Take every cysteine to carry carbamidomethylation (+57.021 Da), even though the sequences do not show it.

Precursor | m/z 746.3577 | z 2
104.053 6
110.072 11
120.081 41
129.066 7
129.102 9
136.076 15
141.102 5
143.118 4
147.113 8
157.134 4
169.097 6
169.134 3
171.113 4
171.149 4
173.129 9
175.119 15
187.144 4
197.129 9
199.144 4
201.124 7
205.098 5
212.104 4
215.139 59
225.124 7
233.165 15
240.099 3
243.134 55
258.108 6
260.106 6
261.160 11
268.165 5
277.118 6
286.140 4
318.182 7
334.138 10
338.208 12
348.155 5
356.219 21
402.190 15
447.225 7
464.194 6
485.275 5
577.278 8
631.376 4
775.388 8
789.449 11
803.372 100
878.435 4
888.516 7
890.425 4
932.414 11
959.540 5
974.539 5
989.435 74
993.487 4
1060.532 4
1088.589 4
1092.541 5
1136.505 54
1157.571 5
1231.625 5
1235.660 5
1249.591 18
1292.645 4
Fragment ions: y1 175.119; y3 464.194; y4 577.278; y6 803.372; y6^2 402.190; y7 932.414; y8 989.435; y9 1136.505; y10 1249.591; b2 243.134; b3 356.219; b2-18 225.124; b3-18 338.208; b4-18 485.275; a2 215.139; internal FG 205.098; internal LF-28 233.165; internal LF 261.160; internal LFG 318.182; internal FGE 334.138; internal LFGE 447.225; immonium F 120.081
Proposed sequence: EILFGEPEICER
Match confidence: 99%
Not ruled out: nothing close
Formula: C65H102N16O22S
Mass error: -4.5 ppm
Matched intensity: 69%
Precursor neutral mass: 1490.701 Da
Order not fixed by the main ion series: E1-I2, P7-E8, C10-E11

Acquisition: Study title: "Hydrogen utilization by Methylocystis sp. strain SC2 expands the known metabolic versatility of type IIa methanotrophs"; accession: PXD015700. Species: Methylocystis hydrogenophila. The sample: strain: SC2; material: cells. The digestion used trypsin. Analysis was carried out on Q Exactive.